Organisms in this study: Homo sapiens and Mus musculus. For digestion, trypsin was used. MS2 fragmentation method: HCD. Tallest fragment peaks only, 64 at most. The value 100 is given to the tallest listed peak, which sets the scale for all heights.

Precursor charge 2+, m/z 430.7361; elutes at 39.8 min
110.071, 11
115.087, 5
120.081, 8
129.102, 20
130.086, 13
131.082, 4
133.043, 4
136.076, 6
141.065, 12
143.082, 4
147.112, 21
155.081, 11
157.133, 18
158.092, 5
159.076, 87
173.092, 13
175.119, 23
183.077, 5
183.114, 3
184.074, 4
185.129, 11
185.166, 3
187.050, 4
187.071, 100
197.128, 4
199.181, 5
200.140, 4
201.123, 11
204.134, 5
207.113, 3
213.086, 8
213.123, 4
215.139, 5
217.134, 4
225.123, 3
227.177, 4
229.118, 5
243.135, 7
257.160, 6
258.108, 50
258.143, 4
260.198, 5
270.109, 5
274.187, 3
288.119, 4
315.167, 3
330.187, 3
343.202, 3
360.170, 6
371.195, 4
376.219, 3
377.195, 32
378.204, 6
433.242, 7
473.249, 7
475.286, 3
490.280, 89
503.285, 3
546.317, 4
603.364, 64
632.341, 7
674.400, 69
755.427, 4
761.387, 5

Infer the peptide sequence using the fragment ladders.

A neutral mass of 859.458 Da follows from the precursor at m/z 430.7361 with charge 2+.

The y ladder begins at 19.018 (water plus a proton) and is read from the C-terminus:
y1 175.119: +156.101 = R
y2 274.187: +99.068 = V
y3 377.195: +103.008 = C
y4 490.280: +113.085 = L/I
y5 603.364: +113.084 = L/I
y6 674.400: +71.036 = A
Delta (MH+ - last y): 186.06 = a gap that fits W, or A + D, or E + G (order open)

b ions: N-terminus first, starting mass one proton (1.007):
b? 187.071: +186.064 = a gap that fits W, or A + D, or E + G (order open)
b? 258.108: +71.037 = A
b? 371.195: +113.087 = L/I

The steps fix (186.064 Da)ALLCVR, where a mass stands for residues that they leave open. Each L may be isoleucine.

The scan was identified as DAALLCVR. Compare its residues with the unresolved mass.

Gap 186.064 -> DA (186.064)
Calculated mass 859.459 Da; observed 859.458 Da.

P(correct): 99%
Ion assignments: 115.09 is int. AA-CO, 143.08 is int. AA, 157.13 is int. AL-CO, 158.09 is y1-NH3, 159.08 is a2, 175.12 is y1, 185.13 is int. AL, 187.07 is b2, 199.18 is int. LL-CO, 227.18 is int. LL, 257.16 is y2-NH3, 258.11 is b3, 274.19 is y2, 360.17 is y3-NH3, 371.20 is b4, 377.20 is y3, 473.25 is y4-NH3, 490.28 is y4, 603.36 is y5, 674.40 is y6